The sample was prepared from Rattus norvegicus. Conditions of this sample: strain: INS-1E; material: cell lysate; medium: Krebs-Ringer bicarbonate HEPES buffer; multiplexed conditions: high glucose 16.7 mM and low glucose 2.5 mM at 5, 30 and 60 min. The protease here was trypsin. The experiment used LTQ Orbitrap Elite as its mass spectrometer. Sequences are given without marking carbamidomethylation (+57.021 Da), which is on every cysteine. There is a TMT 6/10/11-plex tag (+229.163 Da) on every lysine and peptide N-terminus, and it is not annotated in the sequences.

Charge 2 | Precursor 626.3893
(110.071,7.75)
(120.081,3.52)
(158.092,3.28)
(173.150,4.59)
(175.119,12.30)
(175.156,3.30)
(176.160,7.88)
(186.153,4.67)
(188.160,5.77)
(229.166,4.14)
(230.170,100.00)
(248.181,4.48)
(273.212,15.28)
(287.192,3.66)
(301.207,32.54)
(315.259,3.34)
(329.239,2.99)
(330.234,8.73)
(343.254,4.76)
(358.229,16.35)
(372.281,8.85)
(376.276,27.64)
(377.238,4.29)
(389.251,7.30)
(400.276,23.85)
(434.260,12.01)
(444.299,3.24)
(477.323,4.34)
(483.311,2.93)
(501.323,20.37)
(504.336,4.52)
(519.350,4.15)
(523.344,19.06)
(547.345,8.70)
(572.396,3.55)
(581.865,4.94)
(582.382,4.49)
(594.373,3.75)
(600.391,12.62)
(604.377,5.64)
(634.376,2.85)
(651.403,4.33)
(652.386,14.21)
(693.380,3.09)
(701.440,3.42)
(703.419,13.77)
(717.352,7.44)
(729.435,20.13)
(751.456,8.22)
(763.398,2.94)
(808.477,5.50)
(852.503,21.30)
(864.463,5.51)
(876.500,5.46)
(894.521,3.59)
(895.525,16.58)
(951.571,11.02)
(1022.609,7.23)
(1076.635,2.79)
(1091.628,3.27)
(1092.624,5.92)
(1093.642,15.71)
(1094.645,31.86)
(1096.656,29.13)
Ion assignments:
| m/z | ion |
|---|---|
| 376.276 | y1 |
| 523.344 | y2 |
| 652.386 | y3 |
| 751.456 | y4 |
| 852.503 | y5 |
| 951.571 | y6 |
| 301.207 | b1 |
| 400.276 | b2 |
| 501.323 | b3 |
| 600.391 | b4 |
| 729.435 | b5 |
| 876.500 | b6 |
| 634.376 | y3-H2O |
| 483.311 | b3-H2O |
| 582.382 | b4-H2O |
| 273.212 | a1 |
| 372.281 | a2 |
| 572.396 | a4 |
| 701.440 | a5 |
| 120.081 | immonium F |
| 230.170 | cleaved tag |
Proposed sequence: AVTVEFK (confidence 99%)
Modifications: only the fixed ones
Precursor error: +0.0 ppm
Explained intensity: 53%
Cleavages seen: 6 of 6
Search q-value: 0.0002
Stretches of unproven order: none